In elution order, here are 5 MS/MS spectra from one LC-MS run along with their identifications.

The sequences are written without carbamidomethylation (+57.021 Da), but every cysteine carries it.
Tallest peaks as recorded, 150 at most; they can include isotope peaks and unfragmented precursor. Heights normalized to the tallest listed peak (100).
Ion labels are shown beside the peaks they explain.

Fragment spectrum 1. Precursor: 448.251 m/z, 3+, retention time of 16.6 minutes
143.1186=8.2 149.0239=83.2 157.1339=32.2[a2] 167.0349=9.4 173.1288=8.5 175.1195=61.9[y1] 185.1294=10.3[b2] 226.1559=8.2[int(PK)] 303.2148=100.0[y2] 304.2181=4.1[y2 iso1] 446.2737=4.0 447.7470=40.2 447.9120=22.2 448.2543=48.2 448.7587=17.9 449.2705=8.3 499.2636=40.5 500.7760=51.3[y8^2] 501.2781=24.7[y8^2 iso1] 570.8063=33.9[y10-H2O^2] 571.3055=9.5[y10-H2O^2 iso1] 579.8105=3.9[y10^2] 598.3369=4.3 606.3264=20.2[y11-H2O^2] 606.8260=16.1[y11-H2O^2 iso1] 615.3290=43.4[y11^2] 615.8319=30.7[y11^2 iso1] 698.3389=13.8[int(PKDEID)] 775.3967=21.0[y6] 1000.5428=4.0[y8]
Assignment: IAGTPKDEIDKR (high)

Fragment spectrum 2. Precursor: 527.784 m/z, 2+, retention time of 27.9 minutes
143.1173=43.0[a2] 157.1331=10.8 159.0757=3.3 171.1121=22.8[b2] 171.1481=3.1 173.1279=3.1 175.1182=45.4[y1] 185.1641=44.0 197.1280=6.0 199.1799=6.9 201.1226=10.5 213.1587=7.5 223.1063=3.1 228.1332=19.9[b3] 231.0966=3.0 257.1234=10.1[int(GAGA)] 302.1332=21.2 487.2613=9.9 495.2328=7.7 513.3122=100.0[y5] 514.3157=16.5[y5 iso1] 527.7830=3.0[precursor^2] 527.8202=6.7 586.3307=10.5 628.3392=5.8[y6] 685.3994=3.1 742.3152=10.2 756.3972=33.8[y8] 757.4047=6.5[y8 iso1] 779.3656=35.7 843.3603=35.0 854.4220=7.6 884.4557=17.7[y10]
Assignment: GLGAGADPAIGR (high)

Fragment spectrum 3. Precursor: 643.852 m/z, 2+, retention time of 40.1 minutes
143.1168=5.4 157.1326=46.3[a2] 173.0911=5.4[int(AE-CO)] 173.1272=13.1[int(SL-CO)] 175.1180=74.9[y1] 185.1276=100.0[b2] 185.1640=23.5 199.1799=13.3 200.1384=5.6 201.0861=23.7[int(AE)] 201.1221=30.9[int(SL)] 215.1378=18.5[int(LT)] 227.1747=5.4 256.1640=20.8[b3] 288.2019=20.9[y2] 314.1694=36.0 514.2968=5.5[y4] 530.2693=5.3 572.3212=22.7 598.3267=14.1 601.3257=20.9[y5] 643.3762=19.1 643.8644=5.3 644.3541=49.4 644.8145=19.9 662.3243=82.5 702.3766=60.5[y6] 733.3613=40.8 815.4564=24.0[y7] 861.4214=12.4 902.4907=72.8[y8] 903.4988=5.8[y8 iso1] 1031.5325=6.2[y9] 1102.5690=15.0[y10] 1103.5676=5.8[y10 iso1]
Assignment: LAAESLTSPEIR (high)

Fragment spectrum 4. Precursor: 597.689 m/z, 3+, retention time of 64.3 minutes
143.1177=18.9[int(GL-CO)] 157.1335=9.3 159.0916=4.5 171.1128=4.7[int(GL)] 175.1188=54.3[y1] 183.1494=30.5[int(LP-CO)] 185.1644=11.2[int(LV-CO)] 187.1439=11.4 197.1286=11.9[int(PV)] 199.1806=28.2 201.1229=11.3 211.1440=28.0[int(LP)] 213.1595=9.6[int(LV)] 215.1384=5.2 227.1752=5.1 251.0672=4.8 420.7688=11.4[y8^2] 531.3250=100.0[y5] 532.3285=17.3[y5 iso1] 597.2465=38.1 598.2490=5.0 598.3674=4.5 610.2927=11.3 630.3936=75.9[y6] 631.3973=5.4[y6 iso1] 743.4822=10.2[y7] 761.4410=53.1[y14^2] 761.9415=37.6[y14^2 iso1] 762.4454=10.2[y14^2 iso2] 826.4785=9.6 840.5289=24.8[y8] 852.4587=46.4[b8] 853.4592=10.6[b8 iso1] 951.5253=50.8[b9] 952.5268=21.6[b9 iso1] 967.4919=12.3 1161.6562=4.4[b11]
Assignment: VGLPVRDDVPLVGIVSR (fairly high)

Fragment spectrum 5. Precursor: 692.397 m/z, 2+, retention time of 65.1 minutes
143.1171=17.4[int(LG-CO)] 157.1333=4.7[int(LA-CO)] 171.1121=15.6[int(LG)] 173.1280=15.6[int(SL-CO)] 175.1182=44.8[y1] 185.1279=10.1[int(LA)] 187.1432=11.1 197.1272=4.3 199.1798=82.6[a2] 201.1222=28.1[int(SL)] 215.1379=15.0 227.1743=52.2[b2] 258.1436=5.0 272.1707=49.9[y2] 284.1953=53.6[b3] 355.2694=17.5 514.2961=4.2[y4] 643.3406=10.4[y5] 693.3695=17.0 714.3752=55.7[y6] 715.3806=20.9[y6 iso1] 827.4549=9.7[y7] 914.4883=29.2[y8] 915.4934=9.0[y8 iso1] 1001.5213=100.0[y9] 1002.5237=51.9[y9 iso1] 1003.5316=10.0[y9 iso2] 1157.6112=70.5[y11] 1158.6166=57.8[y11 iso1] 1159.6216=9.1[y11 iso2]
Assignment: LLGVSSLAELEPR (high)

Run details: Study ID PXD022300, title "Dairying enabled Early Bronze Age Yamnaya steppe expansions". Ancient dental calculus from individuals of the western Eurasian steppe, from the Eneolithic to the Late Bronze Age, was analysed by shotgun palaeoproteomics. The aim was to detect dietary milk proteins and their animal source, and to test whether dairying began at the start of the Early Bronze Age. Each run is one individual's calculus extract. Experimental condition: organism: Homo sapiens; material: dental calculus (ancient). For digestion, trypsin was used. The measurements were made on Q Exactive HF.